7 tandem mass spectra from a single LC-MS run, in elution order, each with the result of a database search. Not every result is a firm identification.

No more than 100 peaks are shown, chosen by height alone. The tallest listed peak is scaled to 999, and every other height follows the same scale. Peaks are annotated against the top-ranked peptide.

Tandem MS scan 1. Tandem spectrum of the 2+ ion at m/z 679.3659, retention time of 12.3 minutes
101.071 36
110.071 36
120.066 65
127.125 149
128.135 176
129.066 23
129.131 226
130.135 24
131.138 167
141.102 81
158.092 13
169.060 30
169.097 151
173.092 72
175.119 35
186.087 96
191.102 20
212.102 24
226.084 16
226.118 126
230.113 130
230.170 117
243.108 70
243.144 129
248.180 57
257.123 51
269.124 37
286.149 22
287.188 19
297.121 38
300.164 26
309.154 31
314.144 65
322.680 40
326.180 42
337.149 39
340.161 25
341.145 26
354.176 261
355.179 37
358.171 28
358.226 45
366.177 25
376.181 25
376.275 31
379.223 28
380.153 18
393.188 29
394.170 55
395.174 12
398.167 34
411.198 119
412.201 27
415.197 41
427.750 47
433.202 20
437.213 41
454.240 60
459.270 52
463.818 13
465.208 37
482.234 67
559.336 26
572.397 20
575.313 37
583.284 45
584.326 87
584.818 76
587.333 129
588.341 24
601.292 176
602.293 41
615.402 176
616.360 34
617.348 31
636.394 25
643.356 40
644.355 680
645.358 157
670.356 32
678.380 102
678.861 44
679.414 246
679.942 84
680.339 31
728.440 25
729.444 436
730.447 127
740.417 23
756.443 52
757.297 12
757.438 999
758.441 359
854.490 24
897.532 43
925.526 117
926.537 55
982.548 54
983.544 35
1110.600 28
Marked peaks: Q immonium (101.071); y1 (120.066); reporter ion (127.125); reporter ion (128.135); int(AG) (129.066); reporter ion (129.131); reporter ion (130.135); reporter ion (131.138); int(PA-CO) (141.102); int(QG-CO) (158.092); int(PA) (169.097); y2-H2O (173.092); int(QG) (186.087); y2 (191.102); int(PAG) (226.118); y3-H2O (230.113); cleaved tag (230.170); int(GQG) (243.108); int(AGQ) (257.123); b1 (287.188); int(AGQG) (314.144); int(PAGQ) (354.176); int(PAGQ) isotope (355.179); y4-H2O (358.171); b2 (358.226); y4 (376.181); int(PAGQG) (411.198); int(PAGQG) isotope (412.201); y5-H2O (415.197); y5 (433.202); b3 (459.270); int(PAGQGA) (482.234); a4 (559.336); y7-H2O (583.284); b4 (587.333); b4 isotope (588.341); y7 (601.292); y7 isotope (602.293); a5 (616.360); b5 (644.355); b5 isotope (645.358); p-H2O++ (670.356); a6 (729.444); a6 isotope (730.447); b6-NH3 (740.417); b6 (757.438); b6 isotope (758.441); b7 (854.490); a8 (897.532); b8 (925.526); b8 isotope (926.537); b9 (982.548); b9 isotope (983.544); b10 (1110.600)
Peptide: [+229.1629]-GATQGLPAGQGAT (confidence 99%)
Molecular formula: C54[13C]4H97N16[15N]O20 | Monoisotopic mass: 1356.7200 Da | Cleavages seen: 12 of 12 | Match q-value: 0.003 | Species: Qipengyuania flava | Peptide ends: one end was not made by the enzyme

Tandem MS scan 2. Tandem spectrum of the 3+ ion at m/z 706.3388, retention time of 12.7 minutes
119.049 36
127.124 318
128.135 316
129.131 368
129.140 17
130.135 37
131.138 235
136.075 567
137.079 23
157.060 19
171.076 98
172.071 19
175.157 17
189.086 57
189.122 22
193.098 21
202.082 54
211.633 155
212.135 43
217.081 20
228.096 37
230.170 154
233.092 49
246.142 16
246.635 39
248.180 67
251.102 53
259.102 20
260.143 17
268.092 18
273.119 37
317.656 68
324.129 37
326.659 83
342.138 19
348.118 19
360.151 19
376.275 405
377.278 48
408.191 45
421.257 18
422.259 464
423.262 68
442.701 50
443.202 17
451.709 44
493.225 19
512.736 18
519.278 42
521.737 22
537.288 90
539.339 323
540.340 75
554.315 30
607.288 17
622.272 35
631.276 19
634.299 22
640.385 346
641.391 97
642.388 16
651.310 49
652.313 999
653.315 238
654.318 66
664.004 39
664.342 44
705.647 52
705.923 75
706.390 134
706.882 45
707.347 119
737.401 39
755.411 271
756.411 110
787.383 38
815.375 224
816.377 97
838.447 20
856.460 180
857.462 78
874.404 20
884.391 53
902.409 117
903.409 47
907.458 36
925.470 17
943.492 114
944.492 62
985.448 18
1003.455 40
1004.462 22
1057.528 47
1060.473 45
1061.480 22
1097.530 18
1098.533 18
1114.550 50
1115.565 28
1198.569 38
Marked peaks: none made
Peptide: unidentified

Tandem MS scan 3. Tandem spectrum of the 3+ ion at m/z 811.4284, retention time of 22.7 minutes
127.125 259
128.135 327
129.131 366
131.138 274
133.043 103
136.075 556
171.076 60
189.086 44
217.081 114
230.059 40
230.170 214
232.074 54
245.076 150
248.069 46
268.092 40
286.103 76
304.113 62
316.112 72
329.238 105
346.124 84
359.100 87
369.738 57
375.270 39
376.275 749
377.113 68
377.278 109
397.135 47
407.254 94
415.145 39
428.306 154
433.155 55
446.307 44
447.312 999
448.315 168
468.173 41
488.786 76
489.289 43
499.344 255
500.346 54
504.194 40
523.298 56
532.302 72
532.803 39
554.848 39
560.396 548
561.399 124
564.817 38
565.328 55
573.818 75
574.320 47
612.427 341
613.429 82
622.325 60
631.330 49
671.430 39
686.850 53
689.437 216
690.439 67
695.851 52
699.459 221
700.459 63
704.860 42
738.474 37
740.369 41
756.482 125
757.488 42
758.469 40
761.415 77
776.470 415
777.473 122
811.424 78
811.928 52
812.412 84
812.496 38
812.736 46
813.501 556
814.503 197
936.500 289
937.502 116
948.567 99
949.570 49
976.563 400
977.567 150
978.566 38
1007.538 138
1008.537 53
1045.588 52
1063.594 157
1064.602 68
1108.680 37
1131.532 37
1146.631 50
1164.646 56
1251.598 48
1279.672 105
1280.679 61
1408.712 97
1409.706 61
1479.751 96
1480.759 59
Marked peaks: reporter ion (127.125); reporter ion (128.135); reporter ion (129.131); reporter ion (131.138); C(cam) immonium (133.043); Y immonium (136.075); int(ST-H2O) (171.076); int(ST) (189.086); int(SE) (217.081); int(C[+57.0215]S-H2O) (230.059); cleaved tag (230.170); int(AC[+57.0215]) (232.074); int(C[+57.0215]S) (248.069); b1 (329.238); int(C[+57.0215]SE-H2O) (359.100); y1 (376.275); int(C[+57.0215]SE) (377.113); y1 isotope (377.278); b2 (428.306); y2 (447.312); y2 isotope (448.315); b3 (499.344); b3 isotope (500.346); y3 (560.396); y3 isotope (561.399); b4 (612.427); b4 isotope (613.429); y4-H2O (671.430); y4 (689.437); y4 isotope (690.439); b5 (699.459); b5 isotope (700.459); b6-H2O (738.474); b6 (756.482); b6 isotope (757.488); y5 (776.470); y5 isotope (777.473); b7 (813.501); b7 isotope (814.503); y6 (936.500); y6 isotope (937.502); a8 (948.567); a8 isotope (949.570); b8 (976.563); b8 isotope (977.567); b8 2nd isotope (978.566); y7 (1007.538); y7 isotope (1008.537); b9-H2O (1045.588); b9 (1063.594); b9 isotope (1064.602); b10-H2O (1146.631); b10 (1164.646)
Peptide: [+229.1629]-VVALSGGYSTEEAC[+57.0215]SELAK[+229.1629] at M+3 (confidence 99%)
Molecular formula: C99[13C]8H175N23[15N]2O36S | Monoisotopic mass: 2428.2561 Da | Cleavages seen: 17 of 18 | Species: Qipengyuania flava

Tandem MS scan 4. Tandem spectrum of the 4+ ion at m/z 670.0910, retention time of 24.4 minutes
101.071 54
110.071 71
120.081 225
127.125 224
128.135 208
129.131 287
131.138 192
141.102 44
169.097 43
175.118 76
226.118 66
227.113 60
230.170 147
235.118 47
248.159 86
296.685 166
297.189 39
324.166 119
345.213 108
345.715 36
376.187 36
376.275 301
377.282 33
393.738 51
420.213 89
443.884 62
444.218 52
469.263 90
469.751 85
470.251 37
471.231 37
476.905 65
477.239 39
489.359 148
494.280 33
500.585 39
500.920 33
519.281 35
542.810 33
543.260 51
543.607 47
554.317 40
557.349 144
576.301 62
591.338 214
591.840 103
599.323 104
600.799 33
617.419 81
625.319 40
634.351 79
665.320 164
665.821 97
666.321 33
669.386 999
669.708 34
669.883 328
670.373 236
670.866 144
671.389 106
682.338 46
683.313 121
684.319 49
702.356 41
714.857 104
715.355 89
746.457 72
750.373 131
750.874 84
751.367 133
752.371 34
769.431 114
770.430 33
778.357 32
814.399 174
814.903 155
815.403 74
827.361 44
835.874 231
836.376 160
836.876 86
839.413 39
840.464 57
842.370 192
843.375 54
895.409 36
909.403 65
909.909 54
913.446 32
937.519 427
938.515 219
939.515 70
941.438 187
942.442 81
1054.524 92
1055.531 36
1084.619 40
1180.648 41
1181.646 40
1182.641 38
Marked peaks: Q immonium (101.071); H immonium (110.071); F immonium (120.081); reporter ion (127.125); reporter ion (128.135); reporter ion (129.131); reporter ion (131.138); cleaved tag (230.170); int(DFL) (376.187); y1 (376.275); y1 isotope (377.282); b6++ (420.213); b7++ (469.751); b7++ isotope (470.251); y2 (489.359); b8++ (519.281); b9++ (576.301); y3 (617.419); b5 (702.356); y4 (746.457); b13++ (778.357); b14-NH3++ (827.361); b14++ (835.874); b14++ isotope (836.376); b14++ 2nd isotope (836.876); b6 (839.413); b15++ (909.403); b15++ isotope (909.909)
Peptide: [+229.1629]-DQGATHVVNSSDDDFLEQLK[+229.1629] at M+1 (confidence 99%)
Molecular formula: C109[13C]8H184N28[15N]2O41 | Monoisotopic mass: 2675.3444 Da | Cleavages seen: 12 of 19 | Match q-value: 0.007

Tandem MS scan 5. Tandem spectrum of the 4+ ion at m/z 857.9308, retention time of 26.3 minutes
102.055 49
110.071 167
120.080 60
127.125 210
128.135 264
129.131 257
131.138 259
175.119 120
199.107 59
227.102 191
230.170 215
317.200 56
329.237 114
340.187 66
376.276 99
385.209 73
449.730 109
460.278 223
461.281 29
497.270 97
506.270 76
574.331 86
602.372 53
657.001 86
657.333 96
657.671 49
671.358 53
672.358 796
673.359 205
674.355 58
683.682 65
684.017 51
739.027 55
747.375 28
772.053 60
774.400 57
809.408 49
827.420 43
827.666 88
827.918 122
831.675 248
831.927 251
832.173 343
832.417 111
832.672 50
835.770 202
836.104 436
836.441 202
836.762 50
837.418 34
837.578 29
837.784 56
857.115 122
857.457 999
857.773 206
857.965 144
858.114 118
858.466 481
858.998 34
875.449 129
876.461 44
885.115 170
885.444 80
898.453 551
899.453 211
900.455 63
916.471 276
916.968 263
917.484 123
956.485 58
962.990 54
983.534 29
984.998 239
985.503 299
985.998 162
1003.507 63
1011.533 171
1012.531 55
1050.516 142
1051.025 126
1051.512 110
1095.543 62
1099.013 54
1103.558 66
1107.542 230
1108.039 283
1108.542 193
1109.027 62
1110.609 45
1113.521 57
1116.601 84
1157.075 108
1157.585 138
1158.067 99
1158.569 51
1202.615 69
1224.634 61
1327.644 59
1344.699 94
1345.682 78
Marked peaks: E immonium (102.055); H immonium (110.071); reporter ion (127.125); reporter ion (128.135); reporter ion (129.131); reporter ion (131.138); y1 (175.119); cleaved tag (230.170); b1 (329.237); int(PEL) (340.187); b2 (460.278); b2 isotope (461.281); y5 (574.331); b4 (672.358); b4 isotope (673.359); y7 (774.400); y8 (875.449); b6 (898.453); b6 isotope (899.453); b6 2nd isotope (900.455); y9 (1003.507); b7 (1011.533); b7 isotope (1012.531); b8 (1110.609); y10 (1116.601); b18++ (1157.075); b18++ isotope (1157.585); b9 (1224.634); y12-NH3 (1327.644); y12 (1344.699)
Peptide: [+229.1629]-VMPDPELVNMH[+57.0215]GAIYMPMLQTAETVAQR (confidence 65%)

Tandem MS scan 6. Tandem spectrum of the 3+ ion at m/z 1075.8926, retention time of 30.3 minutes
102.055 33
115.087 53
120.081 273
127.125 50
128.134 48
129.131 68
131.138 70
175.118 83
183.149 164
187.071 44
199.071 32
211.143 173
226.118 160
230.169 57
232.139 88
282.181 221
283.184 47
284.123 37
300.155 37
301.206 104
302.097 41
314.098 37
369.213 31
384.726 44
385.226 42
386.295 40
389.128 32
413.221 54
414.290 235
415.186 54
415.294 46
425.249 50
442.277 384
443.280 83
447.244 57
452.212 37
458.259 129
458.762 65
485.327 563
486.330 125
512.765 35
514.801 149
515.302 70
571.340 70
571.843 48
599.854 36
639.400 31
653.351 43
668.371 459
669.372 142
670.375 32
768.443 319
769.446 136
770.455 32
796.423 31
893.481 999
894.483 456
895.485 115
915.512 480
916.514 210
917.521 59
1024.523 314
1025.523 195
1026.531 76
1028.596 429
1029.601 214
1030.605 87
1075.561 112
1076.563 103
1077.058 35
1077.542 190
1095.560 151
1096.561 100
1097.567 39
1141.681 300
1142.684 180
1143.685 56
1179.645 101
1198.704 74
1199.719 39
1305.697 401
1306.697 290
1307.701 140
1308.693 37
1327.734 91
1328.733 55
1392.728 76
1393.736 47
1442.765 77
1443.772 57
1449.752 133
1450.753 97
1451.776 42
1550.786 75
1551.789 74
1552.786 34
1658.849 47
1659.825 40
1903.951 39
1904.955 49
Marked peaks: E immonium (102.055); F immonium (120.081); reporter ion (127.125); reporter ion (128.134); reporter ion (129.131); reporter ion (131.138); y1 (175.118); int(PL-CO) (183.149); int(GE) (187.071); int(PL) (211.143); int(PQ) (226.118); cleaved tag (230.169); y2 (232.139); int(IAP) (282.181); int(IAP) isotope (283.184); int(PGE) (284.123); int(LGE) (300.155); b1 (301.206); int(GED) (302.097); a2 (386.295); int(GEDS) (389.128); int(LAMP) (413.221); b2 (414.290); b2 isotope (415.294); y4-NH3 (425.249); y4 (442.277); y4 isotope (443.280); y8++ (447.244); int(PQPE) (452.212); b3 (485.327); b3 isotope (486.330); y9++ (512.765); b5 (639.400); y6 (668.371); y6 isotope (669.372); y6 2nd isotope (670.375); b6 (768.443); b6 isotope (769.446); b6 2nd isotope (770.455); y7 (796.423); y8 (893.481); y8 isotope (894.483); y8 2nd isotope (895.485); b7 (915.512); b7 isotope (916.514); b7 2nd isotope (917.521); y9 (1024.523); y9 isotope (1025.523); y9 2nd isotope (1026.531); b8 (1028.596); b8 isotope (1029.601); b8 2nd isotope (1030.605); y10-H2O (1077.542); y10 (1095.560); y10 isotope (1096.561); y10 2nd isotope (1097.567); b9 (1141.681); b9 isotope (1142.684); b9 2nd isotope (1143.685); b10 (1198.704); b11 (1327.734); b11 isotope (1328.733); b12 (1442.765); b12 isotope (1443.772); b14 (1658.849); b17 (1903.951); b17 isotope (1904.955)
Peptide: [+229.1629]-AIAPGEFILGEDSETGSP[+15.9949]LAMPQPEPLGR at M+1 (confidence 90%)
Molecular formula: C139[13C]4H227N34[15N]O47S | Monoisotopic mass: 3223.6274 Da | Cleavages seen: 21 of 28 | Species: Qipengyuania flava

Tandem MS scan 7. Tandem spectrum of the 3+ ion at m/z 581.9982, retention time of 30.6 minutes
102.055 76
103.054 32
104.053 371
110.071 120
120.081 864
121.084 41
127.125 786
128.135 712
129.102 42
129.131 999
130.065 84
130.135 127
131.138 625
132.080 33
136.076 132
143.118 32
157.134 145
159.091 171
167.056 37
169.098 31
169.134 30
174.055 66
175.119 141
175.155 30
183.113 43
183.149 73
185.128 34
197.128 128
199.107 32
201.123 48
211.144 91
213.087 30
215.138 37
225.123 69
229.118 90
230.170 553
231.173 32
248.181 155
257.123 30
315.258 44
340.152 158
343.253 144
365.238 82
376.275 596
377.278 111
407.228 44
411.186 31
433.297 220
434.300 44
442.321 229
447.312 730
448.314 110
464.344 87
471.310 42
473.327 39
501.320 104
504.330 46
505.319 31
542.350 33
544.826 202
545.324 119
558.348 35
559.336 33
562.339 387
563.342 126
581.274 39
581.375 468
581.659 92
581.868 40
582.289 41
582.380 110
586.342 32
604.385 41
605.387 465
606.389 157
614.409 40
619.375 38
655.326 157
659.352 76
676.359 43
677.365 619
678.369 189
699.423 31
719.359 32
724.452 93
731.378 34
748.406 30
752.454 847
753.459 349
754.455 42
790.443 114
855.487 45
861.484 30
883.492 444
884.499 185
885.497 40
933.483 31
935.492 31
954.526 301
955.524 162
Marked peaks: M immonium (104.053); F immonium (120.081); F immonium isotope (121.084); reporter ion (127.125); reporter ion (128.135); reporter ion (129.131); reporter ion (130.135); reporter ion (131.138); Y immonium (136.076); int(AI-CO) (157.134); int(AI) (185.128); int(ID-CO) (201.123); int(ID) (229.118); cleaved tag (230.170); cleaved tag isotope (231.173); a1 (315.258); b1 (343.253); y1 (376.275); y1 isotope (377.278); b2 (442.321); y2 (447.312); y2 isotope (448.314); y3 (562.339); y3 isotope (563.342); b3 (605.387); b3 isotope (606.389); y4-H2O (659.352); y4 (677.365); y4 isotope (678.369); b4 (752.454); b4 isotope (753.459); b4 2nd isotope (754.455); y5 (790.443); y6 (861.484); b5 (883.492); b5 isotope (884.499); b5 2nd isotope (885.497); b6 (954.526); b6 isotope (955.524)
Peptide: [+229.1629]-LVYFMAIDN[+0.9840]AK[+229.1629] (confidence 99%)
Molecular formula: C76[13C]8H132N14[15N]2O21S | Monoisotopic mass: 1742.9683 Da | Cleavages seen: 10 of 10 | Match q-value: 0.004 | Species: Qipengyuania flava

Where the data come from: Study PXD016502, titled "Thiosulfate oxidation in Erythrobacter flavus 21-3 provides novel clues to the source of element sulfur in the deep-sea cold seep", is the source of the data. The sample comes from Qipengyuania flava. The sample: strain: 21-3; genome: CP032228; material: cells; genotype: wild type; medium: 2216E marine broth in artificial seawater. The enzyme used for digestion was trypsin. Fragmentation: HCD; instrument: Q Exactive Plus.